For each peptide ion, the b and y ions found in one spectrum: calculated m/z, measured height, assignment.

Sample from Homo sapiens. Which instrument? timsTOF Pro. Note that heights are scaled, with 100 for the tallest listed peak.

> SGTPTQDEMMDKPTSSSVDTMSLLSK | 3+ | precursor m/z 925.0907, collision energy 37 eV
343.161=73% "b4" / 390.220=10% "y7²⁺" / 547.345=50% "y5" / 572.267=76% "b6" / 726.866=93% "y14²⁺" / 779.433=68% "y7" / 816.337=64% "b8" / 993.529=50% "y9"
1165.532=100% "y21²⁺" / 1167.593=59% "y11" / 1264.582=31% "y23²⁺"

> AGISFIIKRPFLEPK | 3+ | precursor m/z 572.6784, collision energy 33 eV
244.166=20% "y2" / 486.292=65% "y4" / 564.350=34% "y9²⁺" / 620.892=100% "y10²⁺" / 694.427=96% "y11²⁺" / 730.413=59% "y6" / 737.943=98% "y12²⁺" / 1014.609=31% "y8"
1127.693=28% "y9"

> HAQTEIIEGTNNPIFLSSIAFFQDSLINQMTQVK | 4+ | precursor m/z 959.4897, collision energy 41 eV
246.181=43% "y2" / 475.287=83% "y4" / 540.770=100% "b10²⁺" / 567.252=61% "b5" / 654.813=11% "b12²⁺" / 680.336=48% "b6" / 734.387=68% "y6" / 776.395=75% "y13²⁺"
793.420=46% "b7" / 848.429=78% "y7" / 889.957=79% "b16²⁺" / 922.463=68% "b8" / 961.514=22% "y8" / 1074.598=54% "y9" / 1142.584=56% "b21²⁺" / 1161.630=8% "y10"

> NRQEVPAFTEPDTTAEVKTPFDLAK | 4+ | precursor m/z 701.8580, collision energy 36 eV
331.234=100% "y3" / 362.690=60% "b6²⁺" / 396.219=50% "y7²⁺" / 446.261=81% "y4" / 528.253=42% "b4" / 574.322=60% "y10²⁺" / 627.321=62% "b5" / 724.374=41% "b6"
795.411=32% "b7" / 816.928=65% "y15²⁺" / 942.479=31% "b8" / 1005.507=71% "y18²⁺" / 1043.527=49% "b9" / 1172.569=26% "b10"

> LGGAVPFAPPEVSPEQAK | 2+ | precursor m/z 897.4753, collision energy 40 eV
299.171=54% "b4" / 346.208=69% "y3" / 398.240=62% "b5" / 495.293=64% "b6" / 572.304=48% "y5" / 642.361=63% "b7" / 659.336=50% "y6" / 713.398=100% "b8"
758.404=82% "y7" / 810.451=8% "b9" / 984.500=82% "y9" / 1081.552=65% "y10" / 1152.589=84% "y11" / 1396.711=47% "y13"

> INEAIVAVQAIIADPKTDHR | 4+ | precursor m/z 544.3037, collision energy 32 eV
312.178=46% "y2" / 357.177=81% "b3" / 377.204=69% "y6²⁺" / 428.214=93% "b4" / 528.253=69% "y4" / 541.298=56% "b5" / 583.320=61% "y10²⁺" / 618.838=42% "y11²⁺"
711.404=33% "b7" / 753.400=100% "y6" / 868.427=57% "y7" / 939.464=61% "y8" / 1052.548=64% "y9" / 1364.728=25% "y12"